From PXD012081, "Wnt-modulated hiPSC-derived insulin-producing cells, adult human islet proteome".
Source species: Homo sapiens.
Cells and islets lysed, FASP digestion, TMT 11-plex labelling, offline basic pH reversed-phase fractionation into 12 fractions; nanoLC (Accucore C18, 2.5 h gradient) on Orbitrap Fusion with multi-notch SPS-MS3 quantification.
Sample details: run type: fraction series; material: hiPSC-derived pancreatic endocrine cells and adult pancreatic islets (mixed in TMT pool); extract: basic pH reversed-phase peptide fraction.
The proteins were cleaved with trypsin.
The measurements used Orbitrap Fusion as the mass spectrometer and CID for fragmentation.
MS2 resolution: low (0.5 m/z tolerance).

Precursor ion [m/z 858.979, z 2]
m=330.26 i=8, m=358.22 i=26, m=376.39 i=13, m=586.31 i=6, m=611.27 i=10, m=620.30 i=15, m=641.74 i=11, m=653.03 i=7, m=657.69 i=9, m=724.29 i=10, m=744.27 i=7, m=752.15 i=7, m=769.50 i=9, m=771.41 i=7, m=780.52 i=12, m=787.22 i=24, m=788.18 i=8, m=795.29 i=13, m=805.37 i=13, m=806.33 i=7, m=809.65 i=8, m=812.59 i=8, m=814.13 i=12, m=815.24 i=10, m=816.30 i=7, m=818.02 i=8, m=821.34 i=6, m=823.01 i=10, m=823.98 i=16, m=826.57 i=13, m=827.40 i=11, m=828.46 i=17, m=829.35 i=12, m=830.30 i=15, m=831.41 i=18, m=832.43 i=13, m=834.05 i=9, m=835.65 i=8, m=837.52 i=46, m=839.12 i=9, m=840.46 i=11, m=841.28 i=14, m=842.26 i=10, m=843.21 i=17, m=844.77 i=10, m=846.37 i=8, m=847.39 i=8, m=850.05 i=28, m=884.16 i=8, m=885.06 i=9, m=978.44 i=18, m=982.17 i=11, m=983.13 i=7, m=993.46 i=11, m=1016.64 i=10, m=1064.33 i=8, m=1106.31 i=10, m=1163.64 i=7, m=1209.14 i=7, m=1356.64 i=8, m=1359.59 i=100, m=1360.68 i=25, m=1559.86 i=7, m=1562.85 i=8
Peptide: [TMT6plex]-QPGVLIQVYEGER [firm, 99%]
Cleavages seen: 7 of 12 | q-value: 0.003 | Measured neutral mass: 1715.943 Da | Residues the ladder does not order: P2-V4, Y9-E10, G11-R13
Peak annotations:
m=330.26 i=8 [a1], m=358.22 i=26 [b1], m=376.39 i=13 [none], m=586.31 i=6 [none], m=611.27 i=10 [b4], m=620.30 i=15 [none], m=641.74 i=11 [none], m=653.03 i=7 [y5], m=657.69 i=9 [none], m=724.29 i=10 [b5], m=744.27 i=7 [none], m=752.15 i=7 [y6], m=769.50 i=9 [none], m=771.41 i=7 [none], m=780.52 i=12 [none], m=787.22 i=24 [none], m=788.18 i=8 [none], m=795.29 i=13 [none], m=805.37 i=13 [none], m=806.33 i=7 [none], m=809.65 i=8 [a6], m=812.59 i=8 [none], m=814.13 i=12 [none], m=815.24 i=10 [none], m=816.30 i=7 [none], m=818.02 i=8 [none], m=821.34 i=6 [none], m=823.01 i=10 [none], m=823.98 i=16 [none], m=826.57 i=13 [none], m=827.40 i=11 [none], m=828.46 i=17 [none], m=829.35 i=12 [none], m=830.30 i=15 [none], m=831.41 i=18 [none], m=832.43 i=13 [none], m=834.05 i=9 [none], m=835.65 i=8 [none], m=837.52 i=46 [b6], m=839.12 i=9 [none], m=840.46 i=11 [none], m=841.28 i=14 [none], m=842.26 i=10 [none], m=843.21 i=17 [none], m=844.77 i=10 [none], m=846.37 i=8 [none], m=847.39 i=8 [none], m=850.05 i=28 [precursor-18^2+], m=884.16 i=8 [none], m=885.06 i=9 [none], m=978.44 i=18 [none], m=982.17 i=11 [none], m=983.13 i=7 [none], m=993.46 i=11 [y8], m=1016.64 i=10 [none], m=1064.33 i=8 [none], m=1106.31 i=10 [y9], m=1163.64 i=7 [none], m=1209.14 i=7 [none], m=1356.64 i=8 [b10], m=1359.59 i=100 [y12], m=1360.68 i=25 [y12 isotope], m=1559.86 i=7 [none], m=1562.85 i=8 [none]